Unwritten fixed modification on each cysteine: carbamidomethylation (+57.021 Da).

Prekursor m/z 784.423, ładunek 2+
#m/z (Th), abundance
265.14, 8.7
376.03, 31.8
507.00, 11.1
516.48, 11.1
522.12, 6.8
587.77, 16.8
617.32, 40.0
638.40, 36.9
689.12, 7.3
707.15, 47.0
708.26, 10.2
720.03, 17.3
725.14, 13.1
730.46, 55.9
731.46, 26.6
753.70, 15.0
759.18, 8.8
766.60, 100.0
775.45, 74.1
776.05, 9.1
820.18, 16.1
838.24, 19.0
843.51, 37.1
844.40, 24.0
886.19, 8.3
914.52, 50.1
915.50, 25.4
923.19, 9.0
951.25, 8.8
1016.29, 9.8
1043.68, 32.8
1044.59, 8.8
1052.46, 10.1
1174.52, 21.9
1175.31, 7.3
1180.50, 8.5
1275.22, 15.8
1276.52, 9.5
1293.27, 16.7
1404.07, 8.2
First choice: EYTMEAILTQLKK, probability 0.99
Modified residues: none; Molecular formula: C70H118N16O22S; Calculated monoisotopic mass: 1566.8327 Da; Share of listed intensity explained: 76%; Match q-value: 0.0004; Species: Oryza sativa; Precursor neutral mass: 1566.831 Da; Order not shown by the fragments: L11-K13
Peaks accounted for:
265.14  a2+
376.03  b3-H2O+
507.00  b4-H2O+
516.48  y4+
522.12  y9++
587.77  y10++
617.32  y5+
638.40  y11++
707.15  b6-H2O+
708.26  b6-H2O+ M+1
720.03  y12++
725.14  b6+
730.46  y6+
731.46  y6+ M+1
775.45  precursor-H2O++
820.18  b7-H2O+
838.24  b7+
843.51  y7+
844.40  y7+ M+1
914.52  y8+
915.50  y8+ M+1
951.25  b8+
1043.68  y9+
1044.59  y9+ M+1
1052.46  b9+
1174.52  y10+
1180.50  b10+
1276.52  b11-NH3+

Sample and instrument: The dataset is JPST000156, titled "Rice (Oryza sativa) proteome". The biological source of the sample is Oryza sativa. Conditions of this sample: material: undifferentiated cultured cells; extract: tryptic digest. The protease here was trypsin. Measured on LTQ Orbitrap. The fragment scans are low resolution (about ±0.5 m/z).